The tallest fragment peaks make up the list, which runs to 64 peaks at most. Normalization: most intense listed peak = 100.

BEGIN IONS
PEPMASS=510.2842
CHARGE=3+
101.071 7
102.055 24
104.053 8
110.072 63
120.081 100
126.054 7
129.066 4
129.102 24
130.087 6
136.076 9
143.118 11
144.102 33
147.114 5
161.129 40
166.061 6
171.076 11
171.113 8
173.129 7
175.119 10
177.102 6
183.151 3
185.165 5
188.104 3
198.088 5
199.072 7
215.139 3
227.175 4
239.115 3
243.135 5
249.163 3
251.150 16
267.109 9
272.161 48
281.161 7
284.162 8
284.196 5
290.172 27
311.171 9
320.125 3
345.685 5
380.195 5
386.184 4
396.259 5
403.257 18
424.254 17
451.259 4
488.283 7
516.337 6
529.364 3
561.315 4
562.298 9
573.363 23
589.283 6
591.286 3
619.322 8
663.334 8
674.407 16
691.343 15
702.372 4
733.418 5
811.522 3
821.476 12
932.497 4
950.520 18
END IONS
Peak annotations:
ion	m/z
y1	147.114
y2	290.172
y3	403.257
y4	516.337
y5	573.363
y6	674.407
y7	821.476
y8	950.520
y1-H2O	129.102
y1-NH3	130.087
y2-H2O	272.161
y8-H2O	932.497
b2-H2O	198.088
b2-NH3	199.072
b3-H2O	311.171
b4-H2O	424.254
b5-H2O	561.315
b5-NH3	562.298
b5-H2O^2+	281.161
b6-NH3	691.343
b6-H2O^2+	345.685
a1	101.071
a2	188.104
internal-GL-CO	143.118
internal-GL	171.113
internal-II	227.175
internal-HE-CO	239.115
internal-IH	251.150
internal-HE	267.109
internal-GLL	284.196
internal-IHE	380.195
E immonium	102.055
H immonium	110.072
F immonium	120.081
Matches:
1. QSIIHEFTGLLE(+14.02)K: high, 90%
Modified residues: methylation on E12
Elemental formula: C70H113N17O21
Mass error: +0.7 ppm
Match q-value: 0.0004
Precursor neutral mass: 1527.831 Da

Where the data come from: Species: Bacillus subtilis subsp. subtilis str. 168. The sample: strain: 168. Digest: trypsin. Instrument | Q Exactive.